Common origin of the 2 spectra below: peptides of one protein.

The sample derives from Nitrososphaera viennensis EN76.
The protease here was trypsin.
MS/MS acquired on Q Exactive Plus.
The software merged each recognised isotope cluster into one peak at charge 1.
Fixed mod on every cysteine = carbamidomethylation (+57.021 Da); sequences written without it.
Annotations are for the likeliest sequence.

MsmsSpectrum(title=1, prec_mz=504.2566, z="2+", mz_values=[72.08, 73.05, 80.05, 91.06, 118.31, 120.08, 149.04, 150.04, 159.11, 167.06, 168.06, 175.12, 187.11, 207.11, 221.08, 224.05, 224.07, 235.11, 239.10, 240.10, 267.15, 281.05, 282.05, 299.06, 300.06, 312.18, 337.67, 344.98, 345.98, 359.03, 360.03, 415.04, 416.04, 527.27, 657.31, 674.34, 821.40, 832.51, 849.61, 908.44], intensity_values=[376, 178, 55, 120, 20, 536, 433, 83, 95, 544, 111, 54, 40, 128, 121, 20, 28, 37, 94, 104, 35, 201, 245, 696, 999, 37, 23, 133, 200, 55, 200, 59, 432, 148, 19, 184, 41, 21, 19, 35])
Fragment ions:
* 175.12 = y1
* 312.18 = y2
* 527.27 = y4
* 674.34 = y5
* 337.67 = y5++
* 821.40 = y6
* 908.44 = y7
* 187.11 = b2
* 657.31 = y5-NH3
* 159.11 = a2
* 72.08 = imm(V)
* 120.08 = imm(F)
Match: VSFFTNHR, 99%

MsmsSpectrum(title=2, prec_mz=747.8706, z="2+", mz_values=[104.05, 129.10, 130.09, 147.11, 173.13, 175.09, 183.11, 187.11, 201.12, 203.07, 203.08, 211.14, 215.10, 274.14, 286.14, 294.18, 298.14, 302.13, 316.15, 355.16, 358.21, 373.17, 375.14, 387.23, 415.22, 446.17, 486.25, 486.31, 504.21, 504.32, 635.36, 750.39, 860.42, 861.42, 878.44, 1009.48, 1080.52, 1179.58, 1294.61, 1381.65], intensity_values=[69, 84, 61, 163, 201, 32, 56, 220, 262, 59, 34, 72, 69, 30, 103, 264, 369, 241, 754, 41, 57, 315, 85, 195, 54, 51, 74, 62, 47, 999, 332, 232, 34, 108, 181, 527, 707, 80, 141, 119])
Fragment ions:
* 147.11 = y1
* 294.18 = y2
* 504.32 = y4
* 635.36 = y5
* 750.39 = y6
* 878.44 = y7
* 1009.48 = y8
* 1080.52 = y9
* 1179.58 = y10
* 1294.61 = y11
* 1381.65 = y12
* 201.12 = b2
* 316.15 = b3
* 415.22 = b4
* 129.10 = y1-H2O
* 130.09 = y1-NH3
* 486.31 = y4-H2O
* 861.42 = y7-NH3
* 183.11 = b2-H2O
* 298.14 = b3-H2O
* 173.13 = a2
* 175.09 = AM-CO internal
* 187.11 = DV-CO internal
* 203.07 = SD internal
* 203.08 = AM internal
* 211.14 = PL internal
* 215.10 = DV internal
* 286.14 = DVA internal
* 302.13 = SDV internal
* 358.21 = PLF internal
* 373.17 = SDVA internal
* 375.14 = MQD internal
* 446.17 = AMQD internal
* 104.05 = imm(M)
Match: ISDVAMQDMPLFK, 99%

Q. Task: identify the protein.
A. Putative CRISPR-associated protein Cas5d (cas5-1, A0A060HR59).

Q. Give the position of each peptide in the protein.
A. VSFFTNHR (80-87), ISDVAMQDMPLFK (145-157).

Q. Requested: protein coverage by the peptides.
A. The peptides include 21 of the 247 residues of the protein (9%).